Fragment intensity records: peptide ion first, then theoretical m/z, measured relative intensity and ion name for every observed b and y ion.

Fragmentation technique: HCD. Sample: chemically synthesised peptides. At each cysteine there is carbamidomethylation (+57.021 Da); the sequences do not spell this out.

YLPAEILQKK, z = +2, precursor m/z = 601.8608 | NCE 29
147.113	30 (y1)
275.208	10 (y2)
277.155	90 (b2)
403.266	10 (y3)
463.787	999 (y8++)
516.350	30 (y4)
520.329	40 (y9++)
629.434	30 (y5)
758.477	60 (y6)
829.514	60 (y7)
926.567	400 (y8)

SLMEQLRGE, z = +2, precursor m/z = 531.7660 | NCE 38
201.123	440 (b2)
205.082	30 (y2)
361.183	130 (y3)
474.267	190 (y4)
602.326	490 (y5)
731.368	729 (y6)
862.409	999 (y7)

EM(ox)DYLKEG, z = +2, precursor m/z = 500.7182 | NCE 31
205.082	132 (y2)
277.085	77 (b2)
333.177	999 (y3)
392.112	44 (b3)
436.197	99 (y7++)
446.261	516 (y4)
555.176	66 (b4)
609.324	198 (y5)
668.260	33 (b5)
724.351	593 (y6)

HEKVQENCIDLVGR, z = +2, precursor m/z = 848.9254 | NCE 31
175.119	80 (y1)
232.140	230 (y2)
267.109	999 (b2)
331.209	110 (y3)
395.204	280 (b3)
444.293	440 (y4)
494.272	200 (b4)
559.320	110 (y5)
622.331	130 (b5)
627.283	30 (b10++)
672.404	80 (y6)
715.875	579 (y12++)
751.373	80 (b6)
780.396	310 (y13++)
832.435	150 (y7)
946.477	360 (y8)
1075.520	350 (y9)
1138.531	30 (b9)
1203.579	729 (y10)
1253.558	100 (b10)
1302.647	589 (y11)
1430.742	430 (y12)
1465.710	30 (b12)
1559.785	40 (y13)